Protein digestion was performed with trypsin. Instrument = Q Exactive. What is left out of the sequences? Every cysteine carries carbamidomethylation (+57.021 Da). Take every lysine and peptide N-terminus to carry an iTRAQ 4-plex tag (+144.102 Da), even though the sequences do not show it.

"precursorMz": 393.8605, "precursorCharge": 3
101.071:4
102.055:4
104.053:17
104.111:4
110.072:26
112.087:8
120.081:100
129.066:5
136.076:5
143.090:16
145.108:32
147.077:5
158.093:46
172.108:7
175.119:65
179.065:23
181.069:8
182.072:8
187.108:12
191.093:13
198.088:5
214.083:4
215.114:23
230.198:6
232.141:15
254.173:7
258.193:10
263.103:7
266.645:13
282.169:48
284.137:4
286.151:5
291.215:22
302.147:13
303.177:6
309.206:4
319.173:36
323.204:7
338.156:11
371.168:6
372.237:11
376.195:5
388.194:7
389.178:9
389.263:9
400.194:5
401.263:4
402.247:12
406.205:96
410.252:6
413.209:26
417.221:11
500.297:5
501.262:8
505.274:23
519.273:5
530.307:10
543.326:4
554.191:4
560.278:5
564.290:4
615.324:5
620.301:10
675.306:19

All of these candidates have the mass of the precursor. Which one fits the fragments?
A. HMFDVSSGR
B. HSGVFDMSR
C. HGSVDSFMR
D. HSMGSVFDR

A, peptide HMFDVSSGR. Count of matched b and y ions: 11 for A, 2 for B, 2 for C and 2 for D.

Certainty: 99%
Interpreted peaks: 175.12 (y1) | 232.14 (y2) | 319.17 (y3) | 406.21 (y4) | 505.27 (y5) | 620.30 (y6) | 282.17 (b1) | 413.21 (b2) | 560.28 (b3) | 675.31 (b4) | 338.16 (b4 2+) | 158.09 (y1-NH3) | 215.11 (y2-NH3) | 302.15 (y3-NH3) | 388.19 (y4-H2O) | 389.18 (y4-NH3) | 254.17 (a1) | 187.11 (int VS) | 263.10 (int FD) | 104.05 (immonium M) | 110.07 (immonium H) | 112.09 (immonium R-NH3) | 120.08 (immonium F) | 145.11 (intact tag)